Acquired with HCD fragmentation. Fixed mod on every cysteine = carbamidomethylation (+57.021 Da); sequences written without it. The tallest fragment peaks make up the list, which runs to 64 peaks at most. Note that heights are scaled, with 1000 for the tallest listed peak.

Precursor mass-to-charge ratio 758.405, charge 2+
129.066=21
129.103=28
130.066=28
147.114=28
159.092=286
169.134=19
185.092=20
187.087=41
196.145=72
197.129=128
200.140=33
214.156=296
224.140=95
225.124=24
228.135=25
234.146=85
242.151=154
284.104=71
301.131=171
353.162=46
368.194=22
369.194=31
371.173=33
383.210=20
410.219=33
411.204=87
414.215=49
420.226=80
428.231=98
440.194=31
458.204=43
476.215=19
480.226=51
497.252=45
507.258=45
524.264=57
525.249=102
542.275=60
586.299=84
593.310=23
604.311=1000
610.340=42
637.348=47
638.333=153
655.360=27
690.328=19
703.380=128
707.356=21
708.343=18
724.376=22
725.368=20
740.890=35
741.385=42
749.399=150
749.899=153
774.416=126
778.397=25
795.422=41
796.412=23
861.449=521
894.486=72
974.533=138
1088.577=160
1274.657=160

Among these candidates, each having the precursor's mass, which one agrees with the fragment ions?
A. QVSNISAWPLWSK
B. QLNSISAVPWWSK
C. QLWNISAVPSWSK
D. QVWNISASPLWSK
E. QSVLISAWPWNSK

C.

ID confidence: firm
Explained peaks: 129.10 -> y1-H2O, 147.11 -> y1, 159.09 -> imm(W), 169.13 -> int. VP-CO, 185.09 -> int. PS, 197.13 -> int. VP, 200.14 -> int. NI-CO, 214.16 -> a2, 224.14 -> b2-H2O, 225.12 -> b2-NH3, 228.14 -> int. NI, 234.15 -> y2, 242.15 -> b2, 301.13 -> int. WN, 353.16 -> int. PSW-H2O, 371.17 -> int. PSW, 410.22 -> b3-H2O, 411.20 -> b3-NH3, 414.22 -> int. LWN, 420.23 -> y3, 428.23 -> b3, 458.20 -> int. PSWS, 507.26 -> y4, 524.26 -> b4-H2O, 525.25 -> b4-NH3, 542.28 -> b4, 586.30 -> y5-H2O, 604.31 -> y5, 637.35 -> b5-H2O, 638.33 -> b5-NH3, 655.36 -> b5, 703.38 -> y6, 724.38 -> b6-H2O, 725.37 -> b6-NH3, 749.40 -> precursor-H2O²⁺, 749.90 -> precursor-H2O²⁺ isotope, 774.42 -> y7, 795.42 -> b7-H2O, 861.45 -> y8, 894.49 -> b8-H2O, 974.53 -> y9, 1088.58 -> y10, 1274.66 -> y11